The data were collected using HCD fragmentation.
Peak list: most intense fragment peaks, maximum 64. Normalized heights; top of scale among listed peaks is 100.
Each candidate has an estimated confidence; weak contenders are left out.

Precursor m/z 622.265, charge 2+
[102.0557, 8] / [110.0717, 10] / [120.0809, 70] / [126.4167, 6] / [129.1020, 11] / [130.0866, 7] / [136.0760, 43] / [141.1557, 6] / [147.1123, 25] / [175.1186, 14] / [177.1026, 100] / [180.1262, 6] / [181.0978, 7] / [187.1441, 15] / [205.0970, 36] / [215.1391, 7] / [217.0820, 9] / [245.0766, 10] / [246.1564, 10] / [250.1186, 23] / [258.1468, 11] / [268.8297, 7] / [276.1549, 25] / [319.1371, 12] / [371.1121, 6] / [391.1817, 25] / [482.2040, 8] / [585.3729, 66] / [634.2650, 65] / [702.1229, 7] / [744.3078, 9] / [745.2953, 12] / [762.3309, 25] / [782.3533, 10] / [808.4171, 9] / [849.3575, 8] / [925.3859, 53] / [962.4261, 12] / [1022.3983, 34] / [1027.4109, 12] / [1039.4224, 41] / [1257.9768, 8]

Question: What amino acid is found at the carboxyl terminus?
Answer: Lysine, symbol K.

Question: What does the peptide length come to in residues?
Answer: 10 residues in total.

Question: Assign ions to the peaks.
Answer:
  147.1123 y1+
  276.1549 y2+
  391.1817 y3+
  634.2650 y5+
  762.3309 y6+
  925.3859 y7+
  1039.4224 y8+
  205.0970 b2+
  319.1371 b3+
  482.2040 b4+
  129.1020 y1-H2O+
  130.0866 y1-NH3+
  258.1468 y2-H2O+
  744.3078 y6-H2O+
  745.2953 y6-NH3+
  1022.3983 y8-NH3+
  177.1026 a2+
  217.0820 int(ED-CO)
  245.0766 int(ED)
  102.0557 Imm-E
  120.0809 Imm-F
  136.0760 Imm-Y

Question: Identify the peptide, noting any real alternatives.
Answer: GFNYQNEDEK, probability 99%

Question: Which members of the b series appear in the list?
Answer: b2, b3 and b4.

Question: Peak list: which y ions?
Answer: y1, y2, y3, y5, y6, y7 and y8.

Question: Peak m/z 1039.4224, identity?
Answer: m/z 1039.4224 is assigned as y8+, that is, the last 8 residues (NYQNEDEK), charge 1+.